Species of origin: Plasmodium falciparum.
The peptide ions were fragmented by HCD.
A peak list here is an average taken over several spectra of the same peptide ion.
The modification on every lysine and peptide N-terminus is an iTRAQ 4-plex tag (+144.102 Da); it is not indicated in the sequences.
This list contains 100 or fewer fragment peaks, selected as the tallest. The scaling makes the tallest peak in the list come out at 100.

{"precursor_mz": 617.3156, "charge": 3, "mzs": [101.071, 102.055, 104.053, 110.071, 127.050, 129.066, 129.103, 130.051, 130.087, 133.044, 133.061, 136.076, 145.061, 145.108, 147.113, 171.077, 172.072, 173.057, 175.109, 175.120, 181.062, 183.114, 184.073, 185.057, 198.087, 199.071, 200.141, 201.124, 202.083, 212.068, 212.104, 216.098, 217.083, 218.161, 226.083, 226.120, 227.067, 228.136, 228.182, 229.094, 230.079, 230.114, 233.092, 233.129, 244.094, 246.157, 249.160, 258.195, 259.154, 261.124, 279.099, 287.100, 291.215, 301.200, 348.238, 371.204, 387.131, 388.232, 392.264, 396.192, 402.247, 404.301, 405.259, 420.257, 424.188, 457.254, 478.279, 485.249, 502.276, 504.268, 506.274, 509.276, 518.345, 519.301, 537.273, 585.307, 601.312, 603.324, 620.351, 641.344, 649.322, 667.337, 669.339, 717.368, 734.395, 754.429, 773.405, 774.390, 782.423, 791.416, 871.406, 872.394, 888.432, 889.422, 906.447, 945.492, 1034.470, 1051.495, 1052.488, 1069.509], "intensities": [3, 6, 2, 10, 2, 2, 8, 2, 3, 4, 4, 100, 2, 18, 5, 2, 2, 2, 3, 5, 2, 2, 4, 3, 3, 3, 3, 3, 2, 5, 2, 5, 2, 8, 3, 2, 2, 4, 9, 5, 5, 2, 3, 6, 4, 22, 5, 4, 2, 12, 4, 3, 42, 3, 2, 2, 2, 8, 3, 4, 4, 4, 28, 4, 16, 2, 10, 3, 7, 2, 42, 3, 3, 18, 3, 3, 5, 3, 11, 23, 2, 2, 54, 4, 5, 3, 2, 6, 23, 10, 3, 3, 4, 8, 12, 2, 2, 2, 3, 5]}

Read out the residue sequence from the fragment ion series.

The neutral mass is 1848.925 Da for the 3+ precursor at m/z 617.3156.

The y series is read from the C-terminus and starts from water plus a proton (19.018):
y1 291.215: +272.197 = K(+144.10)
y2 405.259: +114.044 = N
y3 519.301: +114.042 = N
y4 620.351: +101.050 = T
y5 734.395: +114.044 = N
y6 791.416: +57.021 = G
Last y ion to whole peptide (MH+): 1058.52 = an open gap

b ions: N-terminus first, starting mass one proton (1.007):
b1 246.157: +245.150 = T with the terminal +144.10
b3 506.274: +260.117 = a gap (could be L/I + M(+15.99), or P + Y, in either order)
b4 669.339: +163.065 = Y
b5 782.423: +113.084 = L/I
b6 945.492: +163.069 = Y

The complement of y 791.416 lies 114.03 from b 945.492: N

Reading, N- to C-terminus: T{260.117}YLYNGNTNNK (unresolved stretches are given as masses). Leu and Ile weigh the same, so both are written L.

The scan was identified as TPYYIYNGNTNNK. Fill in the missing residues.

260.117 = PY (calculated 260.116)
Total: 1848.925 Da calculated, 1848.925 Da from the precursor.

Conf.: very strong
Fragment matches:
* 136.076 = imm(Y)
* 145.108 = tag ion
* 172.072 = internal NG
* 198.087 = internal NT-H2O
* 216.098 = internal NT
* 218.161 = a1
* 229.094 = internal NN
* 233.129 = internal PY-CO
* 246.157 = b1
* 261.124 = internal PY
* 291.215 = y1
* 388.232 = y2-NH3
* 405.259 = y2
* 424.188 = internal PYY
* 478.279 = a3
* 502.276 = y3-NH3
* 506.274 = b3
* 519.301 = y3
* 537.273 = internal PYYI
* 603.324 = y4-NH3
* 620.351 = y4
* 641.344 = a4
* 669.339 = b4
* 717.368 = y5-NH3
* 734.395 = y5
* 754.429 = a5
* 773.405 = y6-H2O
* 774.390 = y6-NH3
* 782.423 = b5
* 791.416 = y6
* 888.432 = y7-NH3
* 945.492 = b6
* 1051.495 = y8-NH3